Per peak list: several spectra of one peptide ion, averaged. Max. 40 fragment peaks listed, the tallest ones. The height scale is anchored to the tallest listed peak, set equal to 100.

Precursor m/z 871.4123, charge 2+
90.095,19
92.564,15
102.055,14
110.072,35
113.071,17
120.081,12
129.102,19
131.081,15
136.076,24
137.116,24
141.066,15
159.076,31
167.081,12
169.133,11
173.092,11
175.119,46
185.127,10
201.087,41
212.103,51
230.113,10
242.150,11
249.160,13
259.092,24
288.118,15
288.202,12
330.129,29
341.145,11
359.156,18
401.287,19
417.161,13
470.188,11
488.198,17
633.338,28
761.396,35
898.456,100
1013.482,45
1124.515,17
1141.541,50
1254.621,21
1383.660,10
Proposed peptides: {"ASAEEIQDHQCEILR": "high, 99%"}
Modified residues: none
Theoretical neutral mass: 1740.8101 Da
Matched intensity: 81%
Bonds covered: 12 of 14
Protein match: CDP-diacylglycerol pyrophosphatase (cdh, P06282)
Taxon: Escherichia coli
Peaks accounted for: {"102.055": "imm. E", "110.072": "imm. H", "131.081": "a2", "141.066": "b2-H2O", "159.076": "b2", "173.092": "int. AE-CO", "175.119": "y1", "201.087": "int. AE", "212.103": "b3-H2O", "230.113": "b3", "242.150": "int. IQ", "259.092": "int. EE", "288.118": "int. SAE", "288.202": "y2", "330.129": "int. AEE", "341.145": "b4-H2O", "359.156": "b4", "401.287": "y3", "417.161": "int. SAEE", "470.188": "b5-H2O", "488.198": "b5", "633.338": "y5", "761.396": "y6", "898.456": "y7", "1013.482": "y8", "1124.515": "y9-NH3", "1141.541": "y9", "1254.621": "y10", "1383.660": "y11"}

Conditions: The specimen is from Escherichia coli. Fragmentation was carried out by HCD.